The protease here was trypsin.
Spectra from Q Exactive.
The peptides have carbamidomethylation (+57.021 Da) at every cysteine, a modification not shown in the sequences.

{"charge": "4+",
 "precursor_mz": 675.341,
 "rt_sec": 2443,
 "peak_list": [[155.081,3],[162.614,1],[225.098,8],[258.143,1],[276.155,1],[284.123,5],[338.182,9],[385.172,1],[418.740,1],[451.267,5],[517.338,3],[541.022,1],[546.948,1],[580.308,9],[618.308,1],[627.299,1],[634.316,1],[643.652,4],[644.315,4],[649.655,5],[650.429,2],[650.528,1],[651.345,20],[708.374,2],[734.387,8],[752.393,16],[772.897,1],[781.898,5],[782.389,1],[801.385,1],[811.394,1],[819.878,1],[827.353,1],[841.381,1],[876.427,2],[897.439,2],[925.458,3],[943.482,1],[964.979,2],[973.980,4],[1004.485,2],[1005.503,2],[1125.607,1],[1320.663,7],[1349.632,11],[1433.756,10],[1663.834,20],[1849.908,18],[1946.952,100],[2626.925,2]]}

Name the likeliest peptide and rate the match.
SHILEATPGETEITSKQDEDLKEK, 99%

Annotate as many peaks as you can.
internal PG (155.08), b2 (225.10), y2-H2O (258.14), y2 (276.16), internal PGE (284.12), b3 (338.18), internal TPGE (385.17), b4 (451.27), y4 (517.34), b5 (580.31), internal PGETEI (627.30), y17³⁺ (649.66), b6 (651.35), y12-H2O²⁺ (708.37), b7-H2O (734.39), b7 (752.39), y13-H2O²⁺ (772.90), y13²⁺ (781.90), y7 (876.43), y16²⁺ (925.46), y17-H2O²⁺ (964.98), y17²⁺ (973.98), y8 (1004.49), y11 (1320.66), y12 (1433.76), y14 (1663.83), y16 (1849.91), y17 (1946.95)